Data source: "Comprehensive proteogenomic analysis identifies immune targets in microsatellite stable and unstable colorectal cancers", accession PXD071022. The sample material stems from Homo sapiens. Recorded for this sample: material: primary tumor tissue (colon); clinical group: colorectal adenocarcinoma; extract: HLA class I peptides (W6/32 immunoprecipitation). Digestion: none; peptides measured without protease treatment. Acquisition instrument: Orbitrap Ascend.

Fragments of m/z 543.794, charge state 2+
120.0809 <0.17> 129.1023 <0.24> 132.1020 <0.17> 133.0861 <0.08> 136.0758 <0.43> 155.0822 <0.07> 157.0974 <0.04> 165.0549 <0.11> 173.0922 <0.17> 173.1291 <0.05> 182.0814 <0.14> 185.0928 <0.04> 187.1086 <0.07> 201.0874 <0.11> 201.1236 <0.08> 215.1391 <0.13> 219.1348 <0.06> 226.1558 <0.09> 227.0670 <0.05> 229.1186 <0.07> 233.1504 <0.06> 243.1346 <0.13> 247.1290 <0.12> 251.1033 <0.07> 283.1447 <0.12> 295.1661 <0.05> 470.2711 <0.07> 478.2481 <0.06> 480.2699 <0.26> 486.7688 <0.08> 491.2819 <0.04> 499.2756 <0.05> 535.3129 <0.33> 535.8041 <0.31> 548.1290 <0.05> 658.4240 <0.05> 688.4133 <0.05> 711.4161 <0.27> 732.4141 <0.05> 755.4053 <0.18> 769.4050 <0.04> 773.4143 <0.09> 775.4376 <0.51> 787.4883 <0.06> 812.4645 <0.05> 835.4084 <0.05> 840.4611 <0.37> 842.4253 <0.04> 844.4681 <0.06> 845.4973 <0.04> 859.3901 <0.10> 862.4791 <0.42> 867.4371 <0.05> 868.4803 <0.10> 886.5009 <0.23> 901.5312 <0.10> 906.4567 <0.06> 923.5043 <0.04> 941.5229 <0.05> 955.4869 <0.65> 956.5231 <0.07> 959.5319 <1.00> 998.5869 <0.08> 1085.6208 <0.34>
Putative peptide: AELRLQEDL - 99%
Modifications: none; Elemental formula: C46H79N13O17; Calculated mass: 1085.5717 Da; Backbone bonds with an ion: 6 of 8; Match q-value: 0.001; From protein: NFX1-type zinc finger-containing protein 1 (ZNFX1, Q9P2E3); Location: 964-972; Taxon: Homo sapiens; Stretches of unproven order: A1-E2, L5-Q6
Fragment annotation:
132.1020: y1
173.0922: a2
201.0874: b2
229.1186: y2-H2O
247.1290: y2
470.2711: b4
478.2481: b8²⁺
499.2756: y8-H2O²⁺
711.4161: b6
755.4053: y6-H2O
773.4143: y6
812.4645: a7
840.4611: b7
886.5009: y7
955.4869: b8